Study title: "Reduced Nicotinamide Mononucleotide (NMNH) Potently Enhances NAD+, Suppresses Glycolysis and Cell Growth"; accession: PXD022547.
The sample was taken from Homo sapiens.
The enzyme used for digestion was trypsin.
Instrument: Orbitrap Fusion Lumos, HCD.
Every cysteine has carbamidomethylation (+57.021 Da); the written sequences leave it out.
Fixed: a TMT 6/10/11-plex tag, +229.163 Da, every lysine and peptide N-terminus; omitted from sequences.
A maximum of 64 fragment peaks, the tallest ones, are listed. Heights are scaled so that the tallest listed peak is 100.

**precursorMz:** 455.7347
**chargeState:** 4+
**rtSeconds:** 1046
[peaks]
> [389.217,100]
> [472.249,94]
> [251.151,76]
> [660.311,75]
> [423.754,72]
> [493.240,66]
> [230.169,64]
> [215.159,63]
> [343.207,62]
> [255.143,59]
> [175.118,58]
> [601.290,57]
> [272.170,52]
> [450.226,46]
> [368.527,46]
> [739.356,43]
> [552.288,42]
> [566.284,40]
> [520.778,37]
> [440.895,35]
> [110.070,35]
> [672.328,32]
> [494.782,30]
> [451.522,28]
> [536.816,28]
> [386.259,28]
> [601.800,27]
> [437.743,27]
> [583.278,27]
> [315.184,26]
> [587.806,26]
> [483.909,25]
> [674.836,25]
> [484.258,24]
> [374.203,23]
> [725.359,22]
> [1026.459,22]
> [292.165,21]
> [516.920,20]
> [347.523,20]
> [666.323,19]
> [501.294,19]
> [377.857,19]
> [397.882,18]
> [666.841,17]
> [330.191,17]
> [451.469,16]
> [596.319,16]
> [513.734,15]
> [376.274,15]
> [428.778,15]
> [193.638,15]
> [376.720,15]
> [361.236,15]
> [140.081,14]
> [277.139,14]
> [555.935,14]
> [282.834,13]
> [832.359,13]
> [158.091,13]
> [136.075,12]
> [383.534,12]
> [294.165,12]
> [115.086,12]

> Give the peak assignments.
175.118 -> y1 +R | 272.170 -> y2 +P | 343.207 -> y3 +A | 472.249 -> y4 +E | 601.290 -> y5 +Q[Deamidated] | 672.328 -> y6 +A | 832.359 -> y7 +C | 1026.459 -> y9 +PP | 513.734 -> y9++ | 660.311 -> y11++ +HR | 193.638 -> b1++ +R | 501.294 -> b2 +D | 251.151 -> b2++ | 494.782 -> b6++ | 330.191 -> b6+++ | 383.534 -> b7+++ +C | 674.836 -> b9++ +AQ[Deamidated] | 450.226 -> b9+++ | 739.356 -> b10++ +E | 493.240 -> b10+++ | 516.920 -> b11+++ +A | 158.091 -> y1-NH3 | 255.143 -> y2-NH3 | 583.278 -> y5-H2O | 389.217 -> b4-NH3++ | 437.743 -> b5-NH3++ | 566.284 -> b7-NH3++ | 601.800 -> b8-NH3++ | 666.323 -> b9-NH3++ | 294.165 -> internal HR | 110.070 -> imm H | 230.169 -> intact tag

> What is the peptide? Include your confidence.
{"RDHRPPCAQ[Deamidated]EAPR": "high, 99%"}

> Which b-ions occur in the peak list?
b1, b2, b6, b7, b9, b10 and b11.

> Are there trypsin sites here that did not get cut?
1: after R1.